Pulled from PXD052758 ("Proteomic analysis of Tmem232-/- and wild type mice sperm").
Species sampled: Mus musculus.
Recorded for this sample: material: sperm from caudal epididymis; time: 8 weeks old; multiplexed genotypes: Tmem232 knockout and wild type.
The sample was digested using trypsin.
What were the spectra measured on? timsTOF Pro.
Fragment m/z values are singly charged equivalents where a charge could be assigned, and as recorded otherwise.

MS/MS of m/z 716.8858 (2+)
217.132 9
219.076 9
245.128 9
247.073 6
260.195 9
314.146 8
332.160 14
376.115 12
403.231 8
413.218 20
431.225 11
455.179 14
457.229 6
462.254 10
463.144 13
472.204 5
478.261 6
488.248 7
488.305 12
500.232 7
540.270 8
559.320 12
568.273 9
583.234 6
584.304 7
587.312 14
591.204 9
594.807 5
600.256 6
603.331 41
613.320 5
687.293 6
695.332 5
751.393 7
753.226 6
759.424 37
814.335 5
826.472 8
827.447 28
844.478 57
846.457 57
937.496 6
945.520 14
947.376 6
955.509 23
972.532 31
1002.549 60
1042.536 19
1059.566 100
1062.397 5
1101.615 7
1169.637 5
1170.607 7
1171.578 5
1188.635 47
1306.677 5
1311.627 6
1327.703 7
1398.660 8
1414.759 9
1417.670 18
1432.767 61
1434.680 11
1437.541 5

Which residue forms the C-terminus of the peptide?
Lysine, i.e. K.

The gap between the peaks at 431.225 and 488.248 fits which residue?
The distance between the peaks is 57.023, which fits the residue mass of glycine (G), 57.021.

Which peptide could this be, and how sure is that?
{"PFSVGVSPSLDLSK": "99%"}

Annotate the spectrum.
precursor (1432.767), y10 (1002.549), y8 (846.457), y12 (1188.635), y7 (759.424), b4-H2O (413.218), y9 (945.520), b3 (332.160), b6 (587.312), a6 (559.320), b4 (431.225), y4 (462.254), b2 (245.128), a2 (217.132), b3-H2O (314.146), a4 (403.231), y11 (1101.615), b5 (488.248), PSLDLS internal (613.320)

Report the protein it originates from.
Filamin-A (Flna, Q8BTM8), residues 960 to 973.

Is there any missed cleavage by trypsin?
Zero missed sites.

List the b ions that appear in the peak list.
b2, b3, b4, b5 and b6.

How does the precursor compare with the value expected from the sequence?
theoretical_mz=716.8877; error=-2.7 ppm.